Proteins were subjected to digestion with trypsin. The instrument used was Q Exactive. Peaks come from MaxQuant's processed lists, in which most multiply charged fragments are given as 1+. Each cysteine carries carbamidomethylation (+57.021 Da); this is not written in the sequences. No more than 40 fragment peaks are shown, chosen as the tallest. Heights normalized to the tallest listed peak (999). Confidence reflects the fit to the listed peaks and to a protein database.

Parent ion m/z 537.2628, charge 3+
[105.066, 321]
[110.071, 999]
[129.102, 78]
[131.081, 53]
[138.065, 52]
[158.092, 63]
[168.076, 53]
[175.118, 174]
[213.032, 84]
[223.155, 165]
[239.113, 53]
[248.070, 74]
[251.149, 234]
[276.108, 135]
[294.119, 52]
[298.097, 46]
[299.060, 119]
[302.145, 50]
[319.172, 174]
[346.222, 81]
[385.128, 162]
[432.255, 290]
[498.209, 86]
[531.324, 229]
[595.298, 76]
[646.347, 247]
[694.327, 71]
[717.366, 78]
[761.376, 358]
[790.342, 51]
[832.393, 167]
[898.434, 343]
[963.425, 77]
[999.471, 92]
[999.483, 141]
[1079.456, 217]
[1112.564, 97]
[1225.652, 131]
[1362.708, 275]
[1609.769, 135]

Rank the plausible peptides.
SCHLLTHDDVIGSR
Chance of being right: 0.99
Next best: n/a

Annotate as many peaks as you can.
m/z 110.071: imm H
m/z 158.092: y1-NH3
m/z 175.118: y1
m/z 223.155: internal-HL-CO
m/z 239.113: internal-TH
m/z 248.070: b2
m/z 251.149: internal-HL
m/z 298.097: internal-CH
m/z 302.145: y3-NH3
m/z 319.172: y3
m/z 385.128: b3
m/z 432.255: y4
m/z 498.209: b4
m/z 531.324: y5
m/z 646.347: y6
m/z 694.327: b6-H2O
m/z 761.376: y7
m/z 898.434: y8
m/z 999.483: y9
m/z 1079.456: b9
m/z 1112.564: y10
m/z 1225.652: y11
m/z 1362.708: y12
m/z 1609.769: precursor

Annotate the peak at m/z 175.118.
The peak at m/z 175.118 belongs to y1, i.e. the last residue (R), charge 1+.

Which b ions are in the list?
b2, b3, b4 and b9.